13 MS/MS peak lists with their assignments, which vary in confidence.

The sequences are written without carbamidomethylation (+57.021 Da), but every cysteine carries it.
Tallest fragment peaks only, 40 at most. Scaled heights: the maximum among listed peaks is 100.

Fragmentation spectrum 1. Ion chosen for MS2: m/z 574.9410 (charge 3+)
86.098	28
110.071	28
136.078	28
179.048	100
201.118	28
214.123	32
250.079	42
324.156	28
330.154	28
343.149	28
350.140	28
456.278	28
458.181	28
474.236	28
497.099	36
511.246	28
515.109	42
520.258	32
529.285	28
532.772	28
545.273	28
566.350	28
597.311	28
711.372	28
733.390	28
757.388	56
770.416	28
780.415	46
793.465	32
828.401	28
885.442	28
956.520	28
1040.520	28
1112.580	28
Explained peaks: 179.048 = y1; 511.246 = b6-H2O; 828.401 = b9; 885.442 = b10
Candidates: {"AAVEGTVEAGATVESTAC": 0.60}

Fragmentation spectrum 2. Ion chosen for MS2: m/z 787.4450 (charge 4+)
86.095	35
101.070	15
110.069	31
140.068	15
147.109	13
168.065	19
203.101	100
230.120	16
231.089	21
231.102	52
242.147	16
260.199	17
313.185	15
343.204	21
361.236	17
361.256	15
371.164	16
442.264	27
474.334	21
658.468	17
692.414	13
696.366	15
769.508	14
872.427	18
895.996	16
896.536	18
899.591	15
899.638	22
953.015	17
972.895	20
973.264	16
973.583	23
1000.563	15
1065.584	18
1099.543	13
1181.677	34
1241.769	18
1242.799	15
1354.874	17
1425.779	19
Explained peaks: 86.095 = imm L/I; 110.069 = imm H; 203.101 = a2; 231.102 = b2; 260.199 = y2; 343.204 = TGAL internal; 371.164 = b4-H2O; 474.334 = y4; 658.468 = y6; 896.536 = y24³⁺; 899.591 = y8; 972.895 = y27³⁺; 1181.677 = y21²⁺; 1241.769 = y11
Candidates: {"TETGALVLHNIGYSAQHLDNLLQALITLK": 0.60}

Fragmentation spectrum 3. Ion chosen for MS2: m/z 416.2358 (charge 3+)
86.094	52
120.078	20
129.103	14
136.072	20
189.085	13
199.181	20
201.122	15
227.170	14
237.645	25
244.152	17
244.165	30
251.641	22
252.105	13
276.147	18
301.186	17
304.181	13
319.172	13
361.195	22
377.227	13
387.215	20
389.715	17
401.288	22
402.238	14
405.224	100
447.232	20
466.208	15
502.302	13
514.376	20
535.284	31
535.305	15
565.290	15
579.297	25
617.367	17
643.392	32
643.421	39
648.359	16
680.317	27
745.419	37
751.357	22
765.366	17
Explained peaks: 86.094 = imm L/I; 120.078 = imm F; 129.103 = y1-H2O; 136.072 = imm Y; 244.165 = y2; 251.641 = b4²⁺; 377.227 = a3; 387.215 = b3-H2O; 405.224 = b3; 535.284 = y4; 648.359 = y5; 745.419 = y6
Candidates: {"RFTPPIYQPK": 0.99}
Organism: Homo sapiens

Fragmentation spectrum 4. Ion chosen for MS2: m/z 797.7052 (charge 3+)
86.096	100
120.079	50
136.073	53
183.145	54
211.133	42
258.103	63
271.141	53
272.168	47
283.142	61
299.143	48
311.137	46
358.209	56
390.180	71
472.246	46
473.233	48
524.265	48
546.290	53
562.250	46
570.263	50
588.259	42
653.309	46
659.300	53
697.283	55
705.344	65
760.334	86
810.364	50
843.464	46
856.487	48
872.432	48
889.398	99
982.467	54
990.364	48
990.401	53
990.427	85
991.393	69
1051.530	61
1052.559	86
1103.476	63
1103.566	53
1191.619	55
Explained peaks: 86.096 = imm L/I; 120.079 = imm F; 136.073 = imm Y; 283.142 = a2; 311.137 = b2; 358.209 = PFL internal; 473.233 = y3; 659.300 = y5; 760.334 = y6; 810.364 = b6-H2O; 889.398 = y7; 990.427 = y8
Candidates: {"FYQEIFESPFLTETGEYYK": 0.90}
Organism: Homo sapiens

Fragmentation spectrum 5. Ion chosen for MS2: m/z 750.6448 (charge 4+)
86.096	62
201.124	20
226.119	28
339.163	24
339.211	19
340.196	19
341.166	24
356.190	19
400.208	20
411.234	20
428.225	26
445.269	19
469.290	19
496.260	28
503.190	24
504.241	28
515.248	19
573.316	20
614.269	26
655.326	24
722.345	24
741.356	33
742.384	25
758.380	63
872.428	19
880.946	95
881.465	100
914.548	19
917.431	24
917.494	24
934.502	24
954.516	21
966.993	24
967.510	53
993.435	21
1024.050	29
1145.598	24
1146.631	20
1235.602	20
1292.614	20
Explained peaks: 86.096 = imm L/I; 339.163 = b3-NH3; 356.190 = b3; 428.225 = y3-NH3; 445.269 = y3; 655.326 = y10²⁺; 741.356 = b7-NH3; 758.380 = b7; 872.428 = y14-NH3²⁺; 880.946 = y14²⁺; 954.516 = b9; 966.993 = y16²⁺; 1235.602 = y9-NH3; 1292.614 = y10-NH3
Candidates: {"QLNLSAMPVLTAPQLIGLYICEENRR": 0.90}
Organism: Homo sapiens

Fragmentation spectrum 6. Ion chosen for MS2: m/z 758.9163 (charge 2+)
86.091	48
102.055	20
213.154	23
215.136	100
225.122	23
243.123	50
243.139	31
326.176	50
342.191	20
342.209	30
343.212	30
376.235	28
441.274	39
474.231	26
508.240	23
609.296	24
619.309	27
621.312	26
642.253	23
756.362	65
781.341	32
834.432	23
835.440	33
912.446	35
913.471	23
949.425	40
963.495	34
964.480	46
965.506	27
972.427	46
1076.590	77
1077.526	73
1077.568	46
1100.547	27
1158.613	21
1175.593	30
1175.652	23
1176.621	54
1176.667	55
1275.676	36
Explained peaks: 102.055 = imm E; 215.136 = a2; 225.122 = b2-H2O; 243.139 = b2; 342.209 = b3; 343.212 = VSR internal; 441.274 = b4; 1076.590 = y9; 1158.613 = y10-NH3; 1175.652 = y10
Candidates: {"LEVVDKSQVSRTR": 0.90}
Organism: Homo sapiens

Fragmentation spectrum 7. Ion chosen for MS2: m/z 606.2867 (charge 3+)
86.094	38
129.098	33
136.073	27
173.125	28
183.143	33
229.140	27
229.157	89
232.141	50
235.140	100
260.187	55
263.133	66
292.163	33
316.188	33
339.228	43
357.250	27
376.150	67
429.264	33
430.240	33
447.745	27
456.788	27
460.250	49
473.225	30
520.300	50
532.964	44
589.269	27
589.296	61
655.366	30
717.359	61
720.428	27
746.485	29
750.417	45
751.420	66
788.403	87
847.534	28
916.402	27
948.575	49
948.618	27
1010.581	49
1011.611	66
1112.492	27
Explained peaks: 86.094 = imm L/I; 232.141 = y2; 460.250 = y4; 589.296 = y5; 717.359 = y6; 788.403 = y7; 916.402 = b8
Candidates: {"EQLTEGEEIAQEIDGR": 0.90}
Organism: Homo sapiens

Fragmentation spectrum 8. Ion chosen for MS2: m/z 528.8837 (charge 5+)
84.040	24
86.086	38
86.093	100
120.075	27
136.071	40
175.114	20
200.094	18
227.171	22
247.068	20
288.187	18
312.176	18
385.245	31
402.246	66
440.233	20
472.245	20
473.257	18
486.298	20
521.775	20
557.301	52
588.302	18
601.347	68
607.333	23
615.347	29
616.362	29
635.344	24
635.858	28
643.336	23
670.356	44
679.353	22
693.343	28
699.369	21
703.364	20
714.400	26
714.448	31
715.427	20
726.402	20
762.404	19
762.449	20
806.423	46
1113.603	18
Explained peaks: 385.245 = SILA internal; 402.246 = y3; 472.245 = b8²⁺; 521.775 = b9²⁺; 557.301 = b10²⁺; 601.347 = y5; 635.344 = b12²⁺; 670.356 = b13-NH3²⁺; 693.343 = b6; 726.402 = b14-H2O²⁺; 806.423 = b7; 1113.603 = b10
Candidates: {"AEVQHQLHVAVGSLQESILAQVQR": 0.90}
Organism: Homo sapiens

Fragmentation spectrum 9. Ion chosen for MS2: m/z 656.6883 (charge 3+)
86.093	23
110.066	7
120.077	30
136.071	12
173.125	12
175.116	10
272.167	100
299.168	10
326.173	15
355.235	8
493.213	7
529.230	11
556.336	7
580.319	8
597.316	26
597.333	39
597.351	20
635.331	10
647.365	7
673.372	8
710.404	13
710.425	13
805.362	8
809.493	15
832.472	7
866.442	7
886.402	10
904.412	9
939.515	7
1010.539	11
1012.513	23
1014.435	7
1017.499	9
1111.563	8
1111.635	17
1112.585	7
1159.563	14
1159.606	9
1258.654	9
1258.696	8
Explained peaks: 175.116 = y1; 272.167 = y2; 299.168 = y5²⁺; 326.173 = PLD internal; 355.235 = b3; 529.230 = PNTTD internal; 580.319 = y5-NH3; 597.333 = y5; 710.425 = y6; 809.493 = y7; 866.442 = b8-NH3; 939.515 = y8-NH3; 1012.513 = b9; 1159.563 = b10; 1258.654 = b11
Candidates: {"ILQPNTTDEFVIPLDPR": 0.90}
Organism: Homo sapiens

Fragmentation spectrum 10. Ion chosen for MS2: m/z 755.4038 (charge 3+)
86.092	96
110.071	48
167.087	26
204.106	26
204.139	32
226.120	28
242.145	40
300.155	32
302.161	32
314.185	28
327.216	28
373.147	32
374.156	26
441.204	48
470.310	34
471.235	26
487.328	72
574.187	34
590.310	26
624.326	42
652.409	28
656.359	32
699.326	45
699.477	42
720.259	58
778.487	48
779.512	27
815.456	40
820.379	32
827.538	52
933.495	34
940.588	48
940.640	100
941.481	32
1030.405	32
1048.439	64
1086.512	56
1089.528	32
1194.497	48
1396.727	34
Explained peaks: 470.310 = y4-NH3; 487.328 = y4; 574.187 = b5-NH3; 699.477 = y6; 720.259 = b6; 827.538 = y7; 940.640 = y8; 1030.405 = b9-H2O; 1048.439 = b9
Candidates: {"QMSDEELSQYLLQLVQVLK": 0.90}
Organism: Homo sapiens

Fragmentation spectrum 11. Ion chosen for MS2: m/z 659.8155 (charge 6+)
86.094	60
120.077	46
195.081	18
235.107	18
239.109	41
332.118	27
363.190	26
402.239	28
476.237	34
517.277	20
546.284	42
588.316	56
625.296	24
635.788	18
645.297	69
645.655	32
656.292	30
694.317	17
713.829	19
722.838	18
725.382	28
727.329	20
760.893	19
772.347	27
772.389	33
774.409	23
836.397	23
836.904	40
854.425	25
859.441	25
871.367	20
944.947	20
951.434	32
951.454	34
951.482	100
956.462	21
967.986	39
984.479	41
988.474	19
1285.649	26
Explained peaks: 86.094 = imm L/I; 235.107 = FS internal; 239.109 = b2; 363.190 = y6²⁺; 402.239 = y3; 476.237 = y8²⁺; 517.277 = y4; 588.316 = y5; 635.788 = b12-H2O²⁺; 645.655 = y17³⁺; 656.292 = b6; 694.317 = b13²⁺; 713.829 = b14-H2O²⁺; 722.838 = b14²⁺; 725.382 = y6; 760.893 = y13²⁺; 836.397 = y7-H2O; 836.904 = b16²⁺; 854.425 = y7; 944.947 = b18-H2O²⁺; 951.454 = y8; 967.986 = y17²⁺
Candidates: {"THSDSKPYGPMSVGLDFSLPGMEHVYGIPEHADNLR": 0.90}
Organism: Homo sapiens

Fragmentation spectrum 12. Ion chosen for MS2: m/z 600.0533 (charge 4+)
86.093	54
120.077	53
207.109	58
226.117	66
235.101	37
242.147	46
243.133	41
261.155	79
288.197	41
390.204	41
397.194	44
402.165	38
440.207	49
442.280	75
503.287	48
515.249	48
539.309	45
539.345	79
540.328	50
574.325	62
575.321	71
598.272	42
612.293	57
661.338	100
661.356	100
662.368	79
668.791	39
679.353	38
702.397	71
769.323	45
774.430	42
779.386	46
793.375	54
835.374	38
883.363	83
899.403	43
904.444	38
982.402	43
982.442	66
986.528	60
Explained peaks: 242.147 = b2; 261.155 = y2; 390.204 = y3; 503.287 = y4; 574.325 = y5; 612.293 = b11²⁺; 661.356 = y6; 774.430 = y7; 986.528 = y9-H2O
Candidates: {"LQEDTSAHQNVVAETLSALENK": 0.90}
Organism: Homo sapiens

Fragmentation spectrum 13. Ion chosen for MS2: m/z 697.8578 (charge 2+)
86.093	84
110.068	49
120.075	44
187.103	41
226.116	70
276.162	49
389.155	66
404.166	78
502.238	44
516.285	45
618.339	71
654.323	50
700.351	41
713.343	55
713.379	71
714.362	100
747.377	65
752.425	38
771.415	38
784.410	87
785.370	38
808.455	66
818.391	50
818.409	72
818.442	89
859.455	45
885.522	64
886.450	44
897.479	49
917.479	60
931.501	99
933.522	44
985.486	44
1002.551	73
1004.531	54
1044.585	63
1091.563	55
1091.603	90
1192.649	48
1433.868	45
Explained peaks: 618.339 = y6; 747.377 = y7; 818.409 = y8; 917.479 = y9; 1004.531 = y10; 1091.563 = y11
Candidates: {"FGVSSVAEAMALGR": 0.90}
Organism: Homo sapiens

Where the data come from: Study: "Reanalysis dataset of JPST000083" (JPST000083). In terms of species, the sample is from Homo sapiens. The enzyme used for digestion was trypsin. Measured on TripleTOF 5600.